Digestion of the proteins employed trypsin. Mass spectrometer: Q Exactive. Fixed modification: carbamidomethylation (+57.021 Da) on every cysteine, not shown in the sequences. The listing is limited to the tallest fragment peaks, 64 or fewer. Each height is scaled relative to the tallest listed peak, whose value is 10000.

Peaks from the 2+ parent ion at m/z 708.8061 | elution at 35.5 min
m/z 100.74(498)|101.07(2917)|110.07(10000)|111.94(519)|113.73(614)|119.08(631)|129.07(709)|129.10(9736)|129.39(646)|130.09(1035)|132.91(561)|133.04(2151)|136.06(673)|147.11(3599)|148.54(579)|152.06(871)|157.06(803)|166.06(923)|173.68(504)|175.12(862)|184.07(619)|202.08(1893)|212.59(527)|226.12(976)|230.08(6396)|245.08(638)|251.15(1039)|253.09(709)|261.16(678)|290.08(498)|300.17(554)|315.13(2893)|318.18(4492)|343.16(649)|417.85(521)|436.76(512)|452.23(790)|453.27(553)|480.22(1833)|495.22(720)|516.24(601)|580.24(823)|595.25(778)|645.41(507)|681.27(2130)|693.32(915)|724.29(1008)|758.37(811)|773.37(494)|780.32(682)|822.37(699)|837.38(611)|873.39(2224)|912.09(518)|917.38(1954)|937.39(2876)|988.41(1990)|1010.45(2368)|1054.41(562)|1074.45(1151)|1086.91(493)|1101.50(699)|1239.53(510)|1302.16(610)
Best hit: NDLHDELM[+15.9949]DGNK
Estimated confidence: 0.99
Error: -0.7 ppm
Matched intensity: 65%
Cleavages seen: 9 of 11
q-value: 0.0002
Order not fixed by the main ion series: N1-D2, M8-D9
Fragment assignments:
* 110.07 = imm(H)
* 129.10 = y1-H2O
* 130.09 = y1-NH3
* 147.11 = y1
* 202.08 = a2
* 230.08 = b2
* 245.08 = int DE
* 251.15 = int LH
* 253.09 = int HD
* 261.16 = y2
* 300.17 = y3-H2O
* 318.18 = y3
* 343.16 = b3
* 452.23 = a4
* 480.22 = b4
* 495.22 = int LHDE
* 516.24 = y5-CH4SO
* 580.24 = y5
* 595.25 = b5
* 693.32 = y6
* 724.29 = b6
* 758.37 = y7-CH4SO
* 822.37 = y7
* 837.38 = b7
* 873.39 = y8-CH4SO
* 937.39 = y8
* 1010.45 = y9-CH4SO
* 1074.45 = y9